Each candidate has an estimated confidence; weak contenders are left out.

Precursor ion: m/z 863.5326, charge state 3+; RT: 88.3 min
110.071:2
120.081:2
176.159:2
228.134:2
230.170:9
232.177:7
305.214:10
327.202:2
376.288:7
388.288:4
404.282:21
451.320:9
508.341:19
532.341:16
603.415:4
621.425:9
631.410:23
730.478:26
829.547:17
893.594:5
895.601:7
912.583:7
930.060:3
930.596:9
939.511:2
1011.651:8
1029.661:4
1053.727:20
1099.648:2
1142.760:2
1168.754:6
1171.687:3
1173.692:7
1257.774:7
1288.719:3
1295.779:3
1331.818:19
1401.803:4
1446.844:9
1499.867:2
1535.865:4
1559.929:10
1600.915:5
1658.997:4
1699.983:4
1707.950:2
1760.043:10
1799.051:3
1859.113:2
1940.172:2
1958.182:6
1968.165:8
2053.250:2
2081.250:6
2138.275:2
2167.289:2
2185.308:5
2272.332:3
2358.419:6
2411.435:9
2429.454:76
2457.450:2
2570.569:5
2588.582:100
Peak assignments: y1 = 451.320, y2 = 508.341, y3 = 621.425, y4 = 1053.727, y5 = 1168.754, y6 = 1331.818, y7 = 1446.844, y8 = 1559.929, y9 = 1658.997, y10 = 1760.043, y11 = 1859.113, y11^2 = 930.060, y12 = 1958.182, y14 = 2185.308, b1 = 404.282, b2 = 532.341, b3 = 631.410, b4 = 730.478, b5 = 829.547, b6 = 930.596, b7 = 1029.661, b9 = 1257.774, b11 = 1535.865, b12 = 1968.165, b13 = 2081.250, b14 = 2138.275, y12-H2O = 1940.172, y14-H2O = 2167.289, b6-H2O = 912.583, b7-H2O = 1011.651, a1 = 376.288, a3 = 603.415, a13 = 2053.250, parent = 2588.582, int. QV = 228.134, int. QVV = 327.202, tag ion = 305.214
Candidate sequences:
1. [TMTpro]-VQVVVTVLDYDK[TMTpro]IGK[TMTpro] [55%]
2. [TMTpro]-VQVVVTVLDYDK[TMTpro]LGK[TMTpro] [40%]
These differ only by I and L, which have the same mass.

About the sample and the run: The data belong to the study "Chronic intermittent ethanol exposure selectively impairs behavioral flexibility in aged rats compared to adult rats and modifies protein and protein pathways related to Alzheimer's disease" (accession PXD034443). organism=Rattus norvegicus. The sample: material: hippocampus; time: aged (70 weeks old at start); tmt mix: ethanol gavage and water gavage rats; fraction: 16. Proteins were subjected to digestion with trypsin. The peptides were measured on Q Exactive HF.